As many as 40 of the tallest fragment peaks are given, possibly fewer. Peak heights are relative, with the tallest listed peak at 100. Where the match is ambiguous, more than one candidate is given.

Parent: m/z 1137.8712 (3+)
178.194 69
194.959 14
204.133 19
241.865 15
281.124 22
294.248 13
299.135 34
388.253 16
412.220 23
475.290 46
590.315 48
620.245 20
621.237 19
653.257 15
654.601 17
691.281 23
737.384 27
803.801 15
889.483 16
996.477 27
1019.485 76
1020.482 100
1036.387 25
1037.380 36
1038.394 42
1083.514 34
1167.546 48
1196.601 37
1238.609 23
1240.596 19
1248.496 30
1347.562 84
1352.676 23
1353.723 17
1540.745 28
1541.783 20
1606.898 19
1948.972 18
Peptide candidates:
* SDVMNNSESHFVPNSLIGMGVLSC[Carbamidomethyl]VFN[Deamidated]SLAGK (prob. 0.90)
PTMs: carbamidomethylation on C24 and deamidation on N27; Formula: C146H231N39O49S3; Precursor mass error: -0.8 ppm; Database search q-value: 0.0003; Precursor neutral mass: 3410.592 Da; Order not shown by the fragments: S1-F11, P13-I17, G18-M19, G20-V21, C24-V25, L29-A30, G31-K32
What each peak is: y2+ = 204.133, int(PNS-H2O) = 281.124, int(PNS) = 299.135, y4+ = 388.253, int(PNSL) = 412.220, y5+ = 475.290, y6+ = 590.315, y7+ = 737.384, y9+ = 996.477, y10+ = 1083.514, y11+ = 1196.601, b11+ = 1248.496, b12+ = 1347.562, y13+ = 1352.676, y15+ = 1540.745

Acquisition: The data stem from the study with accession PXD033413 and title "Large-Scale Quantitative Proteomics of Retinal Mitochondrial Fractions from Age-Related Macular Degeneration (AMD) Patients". Sample origin: Homo sapiens. Digested with trypsin. The mass spectrometer used for acquisition was Orbitrap Fusion Lumos.